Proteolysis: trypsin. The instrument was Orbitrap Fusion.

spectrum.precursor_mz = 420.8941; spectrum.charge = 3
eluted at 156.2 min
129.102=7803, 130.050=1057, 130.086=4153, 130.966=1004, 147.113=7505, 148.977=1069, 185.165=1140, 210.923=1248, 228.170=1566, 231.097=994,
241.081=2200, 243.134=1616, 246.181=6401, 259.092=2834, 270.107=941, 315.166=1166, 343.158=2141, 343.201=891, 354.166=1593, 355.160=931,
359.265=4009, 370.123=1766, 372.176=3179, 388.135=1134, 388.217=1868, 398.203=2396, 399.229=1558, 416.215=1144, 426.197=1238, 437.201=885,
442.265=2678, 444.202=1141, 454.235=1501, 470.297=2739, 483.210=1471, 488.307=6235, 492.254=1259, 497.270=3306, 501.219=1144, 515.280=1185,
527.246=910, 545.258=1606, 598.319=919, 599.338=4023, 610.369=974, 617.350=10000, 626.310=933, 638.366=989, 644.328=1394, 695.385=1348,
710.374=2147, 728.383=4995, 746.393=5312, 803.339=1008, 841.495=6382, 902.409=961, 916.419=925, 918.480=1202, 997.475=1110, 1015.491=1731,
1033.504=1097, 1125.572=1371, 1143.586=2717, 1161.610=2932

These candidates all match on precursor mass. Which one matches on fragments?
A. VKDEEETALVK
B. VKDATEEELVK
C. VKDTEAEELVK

Option B. Count of matched b and y ions: 10 for A, 15 for B and 13 for C.

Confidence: almost certain
Ion assignments:
617.350,y5
129.102,y1-H2O
147.113,y1
246.181,y2
488.307,y4
746.393,y6
728.383,y6-H2O
130.086,y1-NH3
599.338,y5-H2O
359.265,y3
497.270,b5-H2O
372.176,internal EEL
1161.610,y10
259.092,internal EE
470.297,y4-H2O
1143.586,y10-H2O
241.081,internal EE-H2O
370.123,internal EEE-H2O
1015.491,b9
243.134,internal EL
354.166,internal EEL-H2O
228.170,b2
644.328,b6
918.480,y8
515.280,b5
315.166,internal KDA
416.215,internal KDAT
501.219,internal EEEL
388.135,internal EEE
997.475,b9-H2O
1033.504,y9
231.097,internal TE
902.409,b8
626.310,b6-H2O
343.201,b3